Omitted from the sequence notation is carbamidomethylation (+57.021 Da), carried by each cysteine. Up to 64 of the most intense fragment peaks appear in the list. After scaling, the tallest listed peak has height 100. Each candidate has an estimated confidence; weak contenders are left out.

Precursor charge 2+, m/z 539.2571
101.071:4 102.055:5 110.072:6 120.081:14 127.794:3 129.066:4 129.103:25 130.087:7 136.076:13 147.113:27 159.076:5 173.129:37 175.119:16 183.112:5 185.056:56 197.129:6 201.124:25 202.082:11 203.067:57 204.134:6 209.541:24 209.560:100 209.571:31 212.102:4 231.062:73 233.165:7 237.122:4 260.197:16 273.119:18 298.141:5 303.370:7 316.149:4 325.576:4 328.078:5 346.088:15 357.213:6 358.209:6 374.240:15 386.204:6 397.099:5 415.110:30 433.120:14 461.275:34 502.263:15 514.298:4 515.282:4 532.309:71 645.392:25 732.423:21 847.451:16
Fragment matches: 147.11 y1, 260.20 y2, 374.24 y3, 461.28 y4, 532.31 y5, 645.39 y6, 732.42 y7, 847.45 y8, 231.06 b2, 346.09 b3, 433.12 b4, 129.10 y1-H2O, 130.09 y1-NH3, 357.21 y3-NH3, 514.30 y5-H2O, 515.28 y5-NH3, 328.08 b3-H2O, 415.11 b4-H2O, 203.07 a2, 159.08 AS internal, 173.13 SI-CO internal, 183.11 SI-H2O internal, 201.12 SI internal, 202.08 SN internal, 273.12 ASN internal, 298.14 DSI-H2O internal, 316.15 DSI internal, 386.20 IASN internal
Peptide call: DDDSIASNLK
Certainty: 99%
Close rivals: none
Modifications: none
Calculated monoisotopic mass: 1076.4986 Da
Cleavages seen: 8 of 9
Measured neutral mass: 1076.500 Da

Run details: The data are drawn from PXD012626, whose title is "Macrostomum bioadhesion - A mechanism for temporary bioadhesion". The sample material stems from Macrostomum lignano. Recorded for this sample: strain: DV1; material: tail tissue; extract: deglycosylated. The protease used was trypsin. Peptides were fragmented with HCD and the spectra were recorded on Q Exactive.